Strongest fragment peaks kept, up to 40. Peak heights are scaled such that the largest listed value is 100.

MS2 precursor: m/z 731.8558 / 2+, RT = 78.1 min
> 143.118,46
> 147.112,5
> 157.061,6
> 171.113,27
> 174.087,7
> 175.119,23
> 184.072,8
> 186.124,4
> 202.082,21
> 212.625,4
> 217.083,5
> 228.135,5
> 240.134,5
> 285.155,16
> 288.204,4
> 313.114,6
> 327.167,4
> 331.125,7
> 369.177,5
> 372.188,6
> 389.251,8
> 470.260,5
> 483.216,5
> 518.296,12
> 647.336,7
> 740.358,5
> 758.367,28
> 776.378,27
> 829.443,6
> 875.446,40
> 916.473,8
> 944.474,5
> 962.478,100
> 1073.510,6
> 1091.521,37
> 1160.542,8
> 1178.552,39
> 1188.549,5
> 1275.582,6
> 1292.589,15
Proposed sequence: GLNSESVT[+27.9949]EETLR
P(correct): 90%
PTMs: formylation on T8
Error: +1.6 ppm
From protein: Carbamoyl-phosphate synthase [ammonia], mitochondrial (Cps1, P07756)
Position in protein: 893-905
Organism: Rattus norvegicus
Order taken from the database: G1-L2
Fragment matches:
y(1)	175.12
y(2)	288.20
y(3)	389.25
y(4)	518.30
y(5)	647.34
y(6)	776.38
y(7)	875.45
y(8)	962.48
y(9)	1091.52
y(10)	1178.55
y(11)	1292.59
b(2)	171.11
b(3)	285.16
b(4)	372.19
y(6)-H2O	758.37
y(8)-H2O	944.47
y(9)-H2O	1073.51
y(10)-H2O	1160.54
b(5)-H2O	483.22
a(2)	143.12
int NS-CO	174.09
int NS-H2O	184.07
int NS	202.08
int SE	217.08
int LN	228.14
int NSE-H2O	313.11
int NSE	331.13

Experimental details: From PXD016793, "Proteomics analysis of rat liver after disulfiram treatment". organism=Rattus norvegicus. Recorded for this sample: strain: Sprague-Dawley; material: liver; treatment: none (standard diet alone); dose: 0 mg/kg body weight; medium: standard diet; time: 12 weeks. The enzyme used for digestion was trypsin. Spectra from Q Exactive, fragmentation method HCD.